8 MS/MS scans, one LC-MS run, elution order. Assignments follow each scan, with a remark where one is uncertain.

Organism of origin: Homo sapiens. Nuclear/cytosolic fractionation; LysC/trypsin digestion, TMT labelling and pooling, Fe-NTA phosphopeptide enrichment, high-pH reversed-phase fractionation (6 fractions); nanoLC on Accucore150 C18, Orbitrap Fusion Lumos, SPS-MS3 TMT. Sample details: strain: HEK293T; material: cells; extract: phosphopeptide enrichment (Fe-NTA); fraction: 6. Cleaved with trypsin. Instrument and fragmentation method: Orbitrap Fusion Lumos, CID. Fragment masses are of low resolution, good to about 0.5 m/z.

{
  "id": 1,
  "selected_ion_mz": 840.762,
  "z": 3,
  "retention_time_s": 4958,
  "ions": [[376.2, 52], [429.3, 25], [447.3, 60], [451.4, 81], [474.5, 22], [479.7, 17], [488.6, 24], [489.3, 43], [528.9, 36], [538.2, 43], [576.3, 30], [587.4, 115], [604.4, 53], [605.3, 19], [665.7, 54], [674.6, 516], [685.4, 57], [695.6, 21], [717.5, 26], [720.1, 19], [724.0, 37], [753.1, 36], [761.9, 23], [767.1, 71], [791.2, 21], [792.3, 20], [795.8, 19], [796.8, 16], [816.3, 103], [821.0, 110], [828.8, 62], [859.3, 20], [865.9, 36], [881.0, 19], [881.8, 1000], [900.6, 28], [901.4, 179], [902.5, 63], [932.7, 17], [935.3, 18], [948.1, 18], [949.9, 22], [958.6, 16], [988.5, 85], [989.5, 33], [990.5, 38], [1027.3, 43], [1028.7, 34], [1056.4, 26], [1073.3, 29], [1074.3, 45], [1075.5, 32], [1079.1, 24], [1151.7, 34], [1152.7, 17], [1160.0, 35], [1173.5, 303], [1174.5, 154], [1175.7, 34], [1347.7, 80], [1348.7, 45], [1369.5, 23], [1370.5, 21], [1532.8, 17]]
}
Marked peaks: 376.2 -> y(1) +K[TMT6plex] | 489.3 -> y(2) +L | 604.4 -> y(3) +D | 717.5 -> y(4) +I | 901.4 -> y(6) +PS | 451.4 -> y(6)++ | 988.5 -> y(7) +S | 1151.7 -> y(8) +Y | 576.3 -> y(8)++ | 1347.7 -> y(10) +PV | 674.6 -> y(10)++ | 724.0 -> y(11)++ +V | 859.3 -> b(5) | 1074.3 -> b(7) +SQ | 1173.5 -> b(8) +V | 1369.5 -> b(10) +PV | 685.4 -> b(10)++ | 1056.4 -> b(7)-H2O | 949.9 -> b(15)-H2O++ | 605.3 -> y(3) isotope | 989.5 -> y(7) isotope | 1152.7 -> y(8) isotope | 1174.5 -> b(8) isotope | 1348.7 -> y(10) isotope | 1370.5 -> b(10) isotope
Suggested sequence: [TMT6plex]-SLS[Phospho]M[Oxidation]DSQVPVYSPSIDLK[TMT6plex]
Estimated probability: 65%
Alternatives: [TMT6plex]-S[Phospho]LSM[Oxidation]DSQVPVYSPSIDLK[TMT6plex], probability 20%; [TMT6plex]-SLSM[Oxidation]DS[Phospho]QVPVYSPSIDLK[TMT6plex], probability 15%
The doubt is over which residue is modified.

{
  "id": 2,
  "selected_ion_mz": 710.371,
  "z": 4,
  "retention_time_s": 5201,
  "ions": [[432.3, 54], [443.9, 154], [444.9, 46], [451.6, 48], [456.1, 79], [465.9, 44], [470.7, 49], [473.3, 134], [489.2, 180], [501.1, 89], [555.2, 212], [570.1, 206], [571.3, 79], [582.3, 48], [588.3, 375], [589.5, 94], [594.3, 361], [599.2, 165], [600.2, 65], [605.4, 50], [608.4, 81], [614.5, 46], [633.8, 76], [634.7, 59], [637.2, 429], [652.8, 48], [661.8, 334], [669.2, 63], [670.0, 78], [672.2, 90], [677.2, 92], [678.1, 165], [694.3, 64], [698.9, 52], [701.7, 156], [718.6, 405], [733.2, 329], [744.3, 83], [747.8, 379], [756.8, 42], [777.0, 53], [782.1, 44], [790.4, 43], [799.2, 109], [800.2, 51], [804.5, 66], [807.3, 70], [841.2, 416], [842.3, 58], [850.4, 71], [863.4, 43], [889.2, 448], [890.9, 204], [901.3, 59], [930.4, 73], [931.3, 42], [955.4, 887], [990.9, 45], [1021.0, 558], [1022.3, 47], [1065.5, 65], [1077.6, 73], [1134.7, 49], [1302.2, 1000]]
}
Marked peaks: 432.3 -> y(3) +QER | 599.2 -> y(4) +S[Phospho] | 799.2 -> y(6) +LS | 930.4 -> y(7) +M | 443.9 -> b(4)++ | 605.4 -> b(7)++ +PPE | 733.2 -> b(10)++ +GVV | 841.2 -> b(12)++ +SE | 890.9 -> b(13)++ +V | 955.4 -> b(14)++ +E | 1021.0 -> b(15)++ +M | 501.1 -> y(4)-H3PO4 | 582.3 -> y(4)-NH3 | 588.3 -> y(5)-H3PO4 | 669.2 -> y(5)-NH3 | 600.2 -> y(4) isotope | 800.2 -> y(6) isotope | 931.3 -> y(7) isotope
Suggested sequence: [TMT6plex]-VLSK[TMT6plex]PPEGVVSEVEMLSS[Phospho]QER
Estimated probability: 95%
PTMs: a TMT 6/10/11-plex tag on the N-terminus, a TMT 6/10/11-plex tag on K4 and phosphorylation on S18; Chemical formula: C114[13C]8H207N28[15N]2O42PS

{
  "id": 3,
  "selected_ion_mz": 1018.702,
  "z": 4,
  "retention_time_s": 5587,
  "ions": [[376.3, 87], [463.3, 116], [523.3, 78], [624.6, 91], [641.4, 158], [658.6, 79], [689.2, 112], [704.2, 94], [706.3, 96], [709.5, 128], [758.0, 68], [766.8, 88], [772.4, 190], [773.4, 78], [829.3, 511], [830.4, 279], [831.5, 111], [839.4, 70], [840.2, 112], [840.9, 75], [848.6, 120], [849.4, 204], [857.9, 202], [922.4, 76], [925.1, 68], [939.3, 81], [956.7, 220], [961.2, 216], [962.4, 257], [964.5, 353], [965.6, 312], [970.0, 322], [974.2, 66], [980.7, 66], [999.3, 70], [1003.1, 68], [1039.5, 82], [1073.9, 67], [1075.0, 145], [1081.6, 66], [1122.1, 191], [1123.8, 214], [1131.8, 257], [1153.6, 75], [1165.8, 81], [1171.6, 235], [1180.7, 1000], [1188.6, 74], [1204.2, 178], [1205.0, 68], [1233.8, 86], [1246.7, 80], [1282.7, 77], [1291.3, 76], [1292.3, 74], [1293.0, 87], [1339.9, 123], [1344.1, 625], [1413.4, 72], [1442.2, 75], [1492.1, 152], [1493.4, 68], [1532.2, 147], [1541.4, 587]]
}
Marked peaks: 376.3 -> y(1) +K[TMT6plex] | 463.3 -> y(2) +S | 706.3 -> y(4) +NE | 922.4 -> y(11)++ | 1246.7 -> y(16)++ | 1339.9 -> y(18)++ +DA | 1413.4 -> y(19)++ +F | 1492.1 -> y(21)++ +TG | 641.4 -> b(4) | 772.4 -> b(5) +M | 829.3 -> b(6) +G | 848.6 -> b(14)++ | 970.0 -> b(16)++ +IE | 964.5 -> a(7) | 773.4 -> b(5) isotope | 830.4 -> b(6) isotope
Suggested sequence: [TMT6plex]-VLQAMGYPTGFDADIEC[Carbamidomethyl]MS[Phospho]SDEK[TMT6plex]S[Phospho]DNESK[TMT6plex]
Estimated probability: 35%
Alternatives: [TMT6plex]-VLQAMGYPTGFDADIEC[Carbamidomethyl]MSS[Phospho]DEK[TMT6plex]S[Phospho]DNESK[TMT6plex], probability 35%; [TMT6plex]-VLQAMGYPTGFDADIEC[Carbamidomethyl]MS[Phospho]S[Phospho]DEK[TMT6plex]SDNESK[TMT6plex], probability 20%
The doubt is over which residue is modified.

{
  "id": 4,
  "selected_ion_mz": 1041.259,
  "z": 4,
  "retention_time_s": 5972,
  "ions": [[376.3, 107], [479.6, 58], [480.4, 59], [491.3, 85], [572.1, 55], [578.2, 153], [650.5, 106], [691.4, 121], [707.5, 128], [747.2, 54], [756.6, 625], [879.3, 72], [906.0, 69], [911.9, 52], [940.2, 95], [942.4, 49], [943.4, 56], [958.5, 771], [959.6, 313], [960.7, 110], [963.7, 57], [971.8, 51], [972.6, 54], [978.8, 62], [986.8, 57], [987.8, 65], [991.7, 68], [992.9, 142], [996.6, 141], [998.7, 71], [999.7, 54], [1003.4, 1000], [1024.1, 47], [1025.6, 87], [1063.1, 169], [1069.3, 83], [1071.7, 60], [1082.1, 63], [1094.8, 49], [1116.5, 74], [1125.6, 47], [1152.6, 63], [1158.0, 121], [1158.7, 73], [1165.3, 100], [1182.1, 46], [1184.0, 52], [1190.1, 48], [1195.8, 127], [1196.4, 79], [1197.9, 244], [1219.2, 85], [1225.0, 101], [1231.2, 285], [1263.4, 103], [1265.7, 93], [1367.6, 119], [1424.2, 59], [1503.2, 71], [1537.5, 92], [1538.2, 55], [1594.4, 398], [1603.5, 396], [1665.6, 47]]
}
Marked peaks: 376.3 -> y(1) +K[TMT6plex] | 491.3 -> y(2) +D | 578.2 -> y(3) +S | 691.4 -> y(4) +L | 958.5 -> y(7) +PGL | 1071.7 -> y(8) +L | 1158.7 -> y(9) +S | 987.8 -> y(18)++ | 756.6 -> b(10)++ | 1094.8 -> b(17)++ | 1367.6 -> b(23)++ | 650.5 -> b(9)-H3PO4++ | 707.5 -> b(10)-H3PO4++ | 1225.0 -> b(21)-H3PO4++ | 1537.5 -> b(27)-H2O++ or b(27)-NH3++ | 959.6 -> y(7) isotope
Suggested sequence: [TMT6plex]-K[TMT6plex]GDGTQNS[Phospho]ANPS[Phospho]PSGGDSALSGELSASLPGLLSDK[TMT6plex]
Estimated probability: 25%
Alternatives: [TMT6plex]-K[TMT6plex]GDGT[Phospho]QNSANPS[Phospho]PSGGDSALSGELSASLPGLLSDK[TMT6plex], probability 15%; [TMT6plex]-K[TMT6plex]GDGTQNS[Phospho]ANPSPS[Phospho]GGDSALSGELSASLPGLLSDK[TMT6plex], probability 10%; [TMT6plex]-K[TMT6plex]GDGT[Phospho]QNSANPSPS[Phospho]GGDSALSGELSASLPGLLSDK[TMT6plex], probability 5%
The doubt is over which residue is modified.

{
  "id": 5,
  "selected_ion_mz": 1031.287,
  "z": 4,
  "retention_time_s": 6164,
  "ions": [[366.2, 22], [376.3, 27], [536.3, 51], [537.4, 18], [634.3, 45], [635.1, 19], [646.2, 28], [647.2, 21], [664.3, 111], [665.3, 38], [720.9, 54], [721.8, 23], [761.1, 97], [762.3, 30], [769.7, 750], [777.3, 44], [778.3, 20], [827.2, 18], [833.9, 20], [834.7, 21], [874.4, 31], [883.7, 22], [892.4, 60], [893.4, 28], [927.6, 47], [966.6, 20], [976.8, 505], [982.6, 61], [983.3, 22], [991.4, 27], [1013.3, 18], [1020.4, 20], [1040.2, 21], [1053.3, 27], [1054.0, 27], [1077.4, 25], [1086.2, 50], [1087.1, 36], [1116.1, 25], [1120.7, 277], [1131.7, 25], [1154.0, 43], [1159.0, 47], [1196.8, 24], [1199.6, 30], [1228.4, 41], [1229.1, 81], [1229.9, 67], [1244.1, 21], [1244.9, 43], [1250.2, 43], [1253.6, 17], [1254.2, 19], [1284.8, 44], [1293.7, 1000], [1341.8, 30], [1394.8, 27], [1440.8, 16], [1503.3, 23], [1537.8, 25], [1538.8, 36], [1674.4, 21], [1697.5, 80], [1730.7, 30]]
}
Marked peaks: 376.3 -> y(1) +K[TMT6plex] | 536.3 -> y(2) +C[Carbamidomethyl] | 664.3 -> y(3) +Q | 777.3 -> y(4) +I | 892.4 -> y(5) +D | 1440.8 -> y(10) | 1086.2 -> y(18)++ | 976.8 -> b(13)++ | 1229.1 -> b(19)++ | 834.7 -> b(11)-H3PO4++ | 927.6 -> b(13)-H3PO4++ | 1244.1 -> b(20)-H3PO4++ | 769.7 -> b(9)++ or y(11)++ | 537.4 -> y(2) isotope | 665.3 -> y(3) isotope | 778.3 -> y(4) isotope | 893.4 -> y(5) isotope
Suggested sequence: [TMT6plex]-DIS[Phospho]PEK[TMT6plex]SELDLGEPGPPGVEPPPQLLDIQC[Carbamidomethyl]K[TMT6plex]
Estimated probability: 65%
Alternatives: [TMT6plex]-DISPEK[TMT6plex]S[Phospho]ELDLGEPGPPGVEPPPQLLDIQC[Carbamidomethyl]K[TMT6plex], probability 25%
The doubt is over which residue is modified.

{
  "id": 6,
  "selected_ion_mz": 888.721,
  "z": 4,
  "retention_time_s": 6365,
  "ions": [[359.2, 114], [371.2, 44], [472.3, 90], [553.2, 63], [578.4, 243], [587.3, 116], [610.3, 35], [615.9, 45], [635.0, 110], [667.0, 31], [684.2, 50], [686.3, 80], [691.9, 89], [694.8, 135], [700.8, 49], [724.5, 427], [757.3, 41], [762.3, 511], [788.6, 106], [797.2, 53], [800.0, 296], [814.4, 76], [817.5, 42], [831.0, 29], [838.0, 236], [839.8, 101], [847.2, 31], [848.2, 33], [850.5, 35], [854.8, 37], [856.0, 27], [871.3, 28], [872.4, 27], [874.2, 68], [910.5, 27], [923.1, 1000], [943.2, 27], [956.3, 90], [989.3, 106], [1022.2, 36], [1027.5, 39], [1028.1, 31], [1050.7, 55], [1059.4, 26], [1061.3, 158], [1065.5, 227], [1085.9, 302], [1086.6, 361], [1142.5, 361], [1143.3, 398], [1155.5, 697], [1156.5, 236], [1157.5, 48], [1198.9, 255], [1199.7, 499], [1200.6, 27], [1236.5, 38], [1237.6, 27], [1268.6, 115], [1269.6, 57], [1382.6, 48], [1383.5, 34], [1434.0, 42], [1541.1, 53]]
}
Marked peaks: 359.2 -> y(3) +PSR | 472.3 -> y(4) +L | 587.3 -> y(5) +D | 686.3 -> y(6) +V | 757.3 -> y(7) +A | 814.4 -> y(8) +G | 1155.5 -> y(11) +PDE | 1268.6 -> y(12) +L | 635.0 -> y(12)++ | 989.3 -> y(20)++ | 610.3 -> b(9)++ | 667.0 -> b(10)++ +L | 788.6 -> b(12)++ +NE | 838.0 -> b(13)++ +V | 1050.7 -> b(18)++ | 1085.9 -> b(19)++ +A | 1142.5 -> b(20)++ +I | 817.5 -> b(14)-H3PO4++ | 874.2 -> b(15)-H3PO4++ | 1198.9 -> b(22)-H3PO4++ | 578.4 -> b(3)-H2O or y(11)++ | 1156.5 -> y(11) isotope | 1269.6 -> y(12) isotope
Suggested sequence: [TMT6plex]-RPLSAS[Phospho]LGQLNEVGLPSAAILPDEGAVDLPSR
Estimated probability: 60%
Alternatives: [TMT6plex]-RPLS[Phospho]ASLGQLNEVGLPSAAILPDEGAVDLPSR, probability 35%
The doubt is over which residue is modified.

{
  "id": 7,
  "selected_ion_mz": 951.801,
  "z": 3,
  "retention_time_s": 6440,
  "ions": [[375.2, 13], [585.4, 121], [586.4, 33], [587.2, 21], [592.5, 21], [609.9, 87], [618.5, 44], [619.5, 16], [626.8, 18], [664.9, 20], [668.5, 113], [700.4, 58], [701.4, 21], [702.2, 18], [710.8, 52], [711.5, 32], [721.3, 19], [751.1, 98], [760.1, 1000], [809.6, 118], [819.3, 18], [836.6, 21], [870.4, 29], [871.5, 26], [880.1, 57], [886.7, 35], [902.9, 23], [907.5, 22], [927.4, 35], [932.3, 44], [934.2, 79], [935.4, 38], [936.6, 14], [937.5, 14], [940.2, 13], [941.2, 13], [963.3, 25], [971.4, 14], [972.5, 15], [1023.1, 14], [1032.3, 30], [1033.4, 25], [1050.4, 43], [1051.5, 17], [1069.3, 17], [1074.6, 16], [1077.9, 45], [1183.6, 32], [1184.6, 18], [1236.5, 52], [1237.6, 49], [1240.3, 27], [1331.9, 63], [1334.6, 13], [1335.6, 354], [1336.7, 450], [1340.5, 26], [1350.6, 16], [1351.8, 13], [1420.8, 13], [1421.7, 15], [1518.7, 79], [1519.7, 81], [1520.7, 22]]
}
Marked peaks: 375.2 -> y(3) +TVR | 585.4 -> y(5) +PL | 700.4 -> y(6) +D | 870.4 -> y(8) +GL | 1183.6 -> y(11) +PDT | 592.5 -> y(11)++ | 1350.6 -> y(12) +S[Phospho] | 1518.7 -> y(14) +PA | 760.1 -> y(14)++ | 809.6 -> y(15)++ +V | 902.9 -> y(16)++ +W | 1050.4 -> b(7) | 1236.5 -> b(8) +W | 1335.6 -> b(9) +V | 668.5 -> b(9)++ | 1420.8 -> y(14)-H3PO4 | 751.1 -> y(14)-H2O++ | 1519.7 -> y(15)-H3PO4 | 609.9 -> b(8)-H2O++ | 586.4 -> y(5) isotope | 1051.5 -> b(7) isotope | 1184.6 -> y(11) isotope | 1237.6 -> b(8) isotope | 1351.8 -> y(12) isotope | 1520.7 -> y(15)-H3PO4 isotope
Suggested sequence: [TMT6plex]-FLQTEDSWVPAS[Phospho]PDTGLDPLTVR
Estimated probability: 95%
PTMs: a TMT 6/10/11-plex tag on the N-terminus and phosphorylation on S12; Chemical formula: C122[13C]4H195N29[15N]O43P

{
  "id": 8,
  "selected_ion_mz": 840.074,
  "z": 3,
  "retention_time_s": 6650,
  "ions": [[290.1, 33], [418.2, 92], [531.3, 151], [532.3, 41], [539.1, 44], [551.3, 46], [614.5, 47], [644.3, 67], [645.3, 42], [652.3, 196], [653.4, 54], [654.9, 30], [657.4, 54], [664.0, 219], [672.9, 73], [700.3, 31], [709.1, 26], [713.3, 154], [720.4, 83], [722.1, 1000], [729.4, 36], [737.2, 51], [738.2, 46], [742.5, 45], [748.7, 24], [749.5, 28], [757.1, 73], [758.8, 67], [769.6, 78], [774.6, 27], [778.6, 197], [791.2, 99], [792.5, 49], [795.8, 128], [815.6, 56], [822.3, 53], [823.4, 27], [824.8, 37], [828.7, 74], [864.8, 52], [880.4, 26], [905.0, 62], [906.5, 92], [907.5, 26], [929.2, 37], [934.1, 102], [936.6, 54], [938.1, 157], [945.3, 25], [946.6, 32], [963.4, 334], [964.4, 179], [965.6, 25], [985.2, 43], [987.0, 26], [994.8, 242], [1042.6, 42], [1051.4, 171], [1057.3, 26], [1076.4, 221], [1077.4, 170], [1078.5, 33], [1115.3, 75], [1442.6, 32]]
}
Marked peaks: 290.1 -> y(2) +DR | 418.2 -> y(3) +Q | 531.3 -> y(4) +L | 644.3 -> y(5) +L | 791.2 -> y(6) +F | 906.5 -> y(7) +D | 963.4 -> y(8) +G | 1076.4 -> y(9) +I | 934.1 -> y(16)++ | 551.3 -> b(3) +[TMT6plex]-SSF | 652.3 -> b(4) +T | 1442.6 -> b(11) | 722.1 -> b(11)++ | 778.6 -> b(12)++ +I | 938.1 -> b(15)++ +GDF | 994.8 -> b(16)++ +L | 1051.4 -> b(17)++ +L | 729.4 -> b(12)-H3PO4++ | 815.6 -> b(14)-H3PO4++ | 713.3 -> b(11)-H2O++ or b(11)-NH3++ | 532.3 -> y(4) isotope | 653.4 -> b(4) isotope | 907.5 -> y(7) isotope | 964.4 -> y(8) isotope | 1077.4 -> y(9) isotope
Suggested sequence: [TMT6plex]-SSFTPSS[Phospho]PENVIGDFLLQDR
Estimated probability: 80%
Alternatives: [TMT6plex]-SSFTPS[Phospho]SPENVIGDFLLQDR, probability 15%
The doubt is over which residue is modified.